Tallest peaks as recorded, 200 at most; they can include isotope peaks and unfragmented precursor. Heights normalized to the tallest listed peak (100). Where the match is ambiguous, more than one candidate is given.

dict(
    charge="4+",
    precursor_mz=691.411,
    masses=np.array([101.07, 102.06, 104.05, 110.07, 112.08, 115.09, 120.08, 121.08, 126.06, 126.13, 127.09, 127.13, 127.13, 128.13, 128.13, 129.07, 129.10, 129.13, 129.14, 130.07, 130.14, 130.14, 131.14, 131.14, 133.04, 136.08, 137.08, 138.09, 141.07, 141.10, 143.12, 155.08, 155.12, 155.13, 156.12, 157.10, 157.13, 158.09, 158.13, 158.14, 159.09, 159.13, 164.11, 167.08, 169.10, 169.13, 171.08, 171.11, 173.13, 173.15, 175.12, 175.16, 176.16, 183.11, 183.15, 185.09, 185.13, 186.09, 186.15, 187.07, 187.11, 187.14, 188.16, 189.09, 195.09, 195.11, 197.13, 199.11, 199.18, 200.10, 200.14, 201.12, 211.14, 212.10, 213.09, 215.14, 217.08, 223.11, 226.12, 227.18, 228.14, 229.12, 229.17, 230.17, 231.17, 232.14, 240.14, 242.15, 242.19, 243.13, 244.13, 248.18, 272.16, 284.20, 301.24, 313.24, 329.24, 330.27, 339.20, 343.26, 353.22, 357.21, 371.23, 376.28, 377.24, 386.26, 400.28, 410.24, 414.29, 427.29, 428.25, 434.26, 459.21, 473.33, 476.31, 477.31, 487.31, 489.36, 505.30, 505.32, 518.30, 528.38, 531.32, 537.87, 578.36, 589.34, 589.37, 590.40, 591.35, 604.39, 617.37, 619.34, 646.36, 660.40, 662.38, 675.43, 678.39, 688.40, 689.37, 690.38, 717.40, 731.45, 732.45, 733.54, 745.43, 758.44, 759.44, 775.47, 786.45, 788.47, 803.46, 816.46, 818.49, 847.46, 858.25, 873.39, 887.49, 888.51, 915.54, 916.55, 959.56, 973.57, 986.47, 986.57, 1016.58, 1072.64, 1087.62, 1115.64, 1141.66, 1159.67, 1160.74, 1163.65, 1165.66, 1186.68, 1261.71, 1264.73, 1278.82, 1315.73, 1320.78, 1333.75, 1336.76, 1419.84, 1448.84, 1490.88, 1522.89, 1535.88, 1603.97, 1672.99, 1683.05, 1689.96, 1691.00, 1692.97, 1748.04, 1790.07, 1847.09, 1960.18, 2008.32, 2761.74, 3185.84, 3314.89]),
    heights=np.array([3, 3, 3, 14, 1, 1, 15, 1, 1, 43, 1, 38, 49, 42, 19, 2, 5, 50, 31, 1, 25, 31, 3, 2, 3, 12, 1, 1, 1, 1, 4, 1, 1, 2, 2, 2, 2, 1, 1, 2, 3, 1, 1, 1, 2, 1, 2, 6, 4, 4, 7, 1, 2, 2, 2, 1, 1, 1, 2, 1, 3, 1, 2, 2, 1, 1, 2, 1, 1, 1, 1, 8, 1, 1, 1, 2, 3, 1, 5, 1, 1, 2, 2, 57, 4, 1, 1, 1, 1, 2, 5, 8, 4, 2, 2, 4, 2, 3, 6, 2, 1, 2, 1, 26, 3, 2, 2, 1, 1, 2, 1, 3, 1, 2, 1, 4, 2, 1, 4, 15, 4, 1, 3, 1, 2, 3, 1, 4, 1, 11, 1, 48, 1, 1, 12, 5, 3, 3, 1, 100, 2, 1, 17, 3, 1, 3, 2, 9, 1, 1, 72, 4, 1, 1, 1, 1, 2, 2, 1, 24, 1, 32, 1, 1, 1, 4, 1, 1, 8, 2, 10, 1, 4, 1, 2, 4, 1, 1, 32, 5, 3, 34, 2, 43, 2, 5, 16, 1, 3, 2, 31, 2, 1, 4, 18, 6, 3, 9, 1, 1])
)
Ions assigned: 376.28 [y1] | 505.32 [y2] | 604.39 [y3] | 675.43 [y4] | 732.45 [y5] | 1160.74 [y7] | 1320.78 [y8] | 1419.84 [y9] | 1490.88 [y10] | 1603.97 [y11] | 1691.00 [y12] | 1790.07 [y13] | 1847.09 [y14] | 377.24 [b1] | 434.26 [b2] | 505.30 [b3] | 619.34 [b4] | 803.46 [b6] | 916.55 [b7] | 973.57 [b8] | 1072.64 [b9] | 1159.67 [b10] | 487.31 [y2-H2O] | 1672.99 [y12-H2O] | 915.54 [y14-NH3^2] | 1141.66 [b10-H2O] | 477.31 [a3] | 591.35 [a4] | 775.47 [a6] | 101.07 [int(GA-CO)] | 129.07 [int(GA)] | 129.10 [int(GV-CO)] | 143.12 [int(LG-CO)] | 157.10 [int(GV)] | 157.13 [int(AI-CO)] | 158.09 [int(AN-CO)] | 169.10 [int(VS-H2O)] | 171.11 [int(LG)] | 173.13 [int(SL-CO)] | 183.11 [int(SL-H2O)] | 185.13 [int(AI)] | 186.09 [int(AN)] | 187.11 [int(VS)] | 199.18 [int(IL-CO)] | 200.10 [int(AGA)] | 201.12 [int(SL)] | 226.12 [int(GVS-H2O)] | 227.18 [int(IL)] | 228.14 [int(GAV)] | 229.12 [int(VE)] | 244.13 [int(GVS)] | 272.16 [int(SLA)] | 284.20 [int(ILG)] | 357.21 [int(LGVS)] | 371.23 [int(VSLA)] | 518.30 [int(C[Carbamidomethyl]K[TMT6plex])] | 589.34 [int(C[Carbamidomethyl]K[TMT6plex]A)] | 617.37 [int(VC[Carbamidomethyl]K[TMT6plex])] | 646.36 [int(C[Carbamidomethyl]K[TMT6plex]AG)] | 688.40 [int(AVC[Carbamidomethyl]K[TMT6plex])] | 102.06 [imm(E)] | 120.08 [imm(F)] | 133.04 [imm(C(cam))] | 230.17 [intact tag] | 126.13 [reporter] | 127.13 [reporter] | 127.13 [reporter] | 128.13 [reporter] | 128.13 [reporter] | 129.13 [reporter] | 129.14 [reporter] | 130.14 [reporter] | 130.14 [reporter] | 131.14 [reporter] | 131.14 [reporter] | 121.08 [imm(F) 13C] | 231.17 [intact tag 13C]
Best candidate: [TMT6plex]-FGANAILGVSLAVC[Carbamidomethyl]K[TMT6plex]AGAVEK[TMT6plex] [firm]
PTMs: a TMT 6/10/11-plex tag on the N-terminus, carbamidomethylation on C14, a TMT 6/10/11-plex tag on K15 and a TMT 6/10/11-plex tag on K21; Formula: C116[13C]12H215N28[15N]3O33S; Monoisotopic mass: 2761.6133 Da; Intensity explained: 73%; Bonds covered: 18 of 20; Order taken from the database: A5-I6, K15-A16

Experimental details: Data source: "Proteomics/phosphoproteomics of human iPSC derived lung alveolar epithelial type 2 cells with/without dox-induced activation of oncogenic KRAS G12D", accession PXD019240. Sample: Homo sapiens. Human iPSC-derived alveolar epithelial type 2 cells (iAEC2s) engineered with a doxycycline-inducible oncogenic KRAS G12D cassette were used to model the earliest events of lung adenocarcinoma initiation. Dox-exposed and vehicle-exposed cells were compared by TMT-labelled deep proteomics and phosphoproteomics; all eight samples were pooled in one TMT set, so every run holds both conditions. Conditions of this sample: strain: iPSC line with NKX2-1 GFP and SFTPC tdTomato reporters; material: iPSC-derived alveolar epithelial type 2 cells; genotype: doxycycline-inducible KRAS G12D in AAVS1; extract: whole proteome; tmt mix: doxycycline vs vehicle. The peptides result from digestion with trypsin. The instrument was Q Exactive HF-X. The software merged each recognised isotope cluster into one peak at charge 1.